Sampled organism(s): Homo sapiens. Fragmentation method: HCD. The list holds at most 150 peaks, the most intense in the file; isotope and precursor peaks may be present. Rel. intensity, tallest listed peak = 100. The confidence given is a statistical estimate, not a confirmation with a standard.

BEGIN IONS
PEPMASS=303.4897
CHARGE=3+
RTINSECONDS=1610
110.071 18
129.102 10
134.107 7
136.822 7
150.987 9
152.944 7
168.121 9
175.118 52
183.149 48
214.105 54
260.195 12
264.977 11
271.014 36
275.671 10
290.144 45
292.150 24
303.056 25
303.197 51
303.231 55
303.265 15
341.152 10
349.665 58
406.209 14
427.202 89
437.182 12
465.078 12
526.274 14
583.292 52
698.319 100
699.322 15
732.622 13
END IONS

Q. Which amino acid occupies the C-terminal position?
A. R = arginine.

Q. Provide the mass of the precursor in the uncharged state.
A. The expression (m/z − 1.00728) × 3 evaluates to 907.447 Da.

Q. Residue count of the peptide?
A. The peptide is 8 residues long.

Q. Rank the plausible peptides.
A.
- PLN[Deamidated]GVHDR - near certain

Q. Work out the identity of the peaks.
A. 110.071 H immonium; 175.118 y1; 183.149 a2; 214.105 y3 2+; 290.144 y2; 292.150 y5 2+; 341.152 y6-NH3 2+; 349.665 y6 2+; 406.209 y7 2+; 427.202 y3; 526.274 y4; 583.292 y5; 698.319 y6; 699.322 y6 iso1

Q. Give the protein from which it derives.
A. Beta-galactosidase (GLB1, P16278), residues 435 to 442.